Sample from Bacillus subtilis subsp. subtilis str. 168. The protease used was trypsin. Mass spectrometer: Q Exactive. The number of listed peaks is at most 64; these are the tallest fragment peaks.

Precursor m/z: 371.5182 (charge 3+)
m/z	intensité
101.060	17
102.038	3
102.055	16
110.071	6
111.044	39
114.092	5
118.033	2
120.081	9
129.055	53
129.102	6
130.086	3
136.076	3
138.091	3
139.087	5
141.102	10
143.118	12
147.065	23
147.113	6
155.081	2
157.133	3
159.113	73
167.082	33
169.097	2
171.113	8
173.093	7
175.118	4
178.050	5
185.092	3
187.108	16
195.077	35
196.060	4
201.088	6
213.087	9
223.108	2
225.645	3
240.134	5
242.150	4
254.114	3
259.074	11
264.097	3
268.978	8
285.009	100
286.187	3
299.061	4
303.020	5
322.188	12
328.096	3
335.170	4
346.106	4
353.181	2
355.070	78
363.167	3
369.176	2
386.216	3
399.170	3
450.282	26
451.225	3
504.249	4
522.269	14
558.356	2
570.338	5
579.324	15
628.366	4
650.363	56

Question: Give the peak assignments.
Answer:
y1: 147.113
y3: 450.282
y3++: 225.645
y4: 579.324
y5: 650.363
y1-H2O: 129.102
y1-NH3: 130.086
y2-NH3: 286.187
b2-CH4SO: 213.087
b2-H2O: 259.074
b3-H2O: 346.106
a1: 102.055
imm. F: 120.081

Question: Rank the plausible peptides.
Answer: EM[+15.9949]SVAEFRK (very high, 99%)

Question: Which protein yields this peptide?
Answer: Isoleucine--tRNA ligase (ileS, Q45477), residues 115 to 123.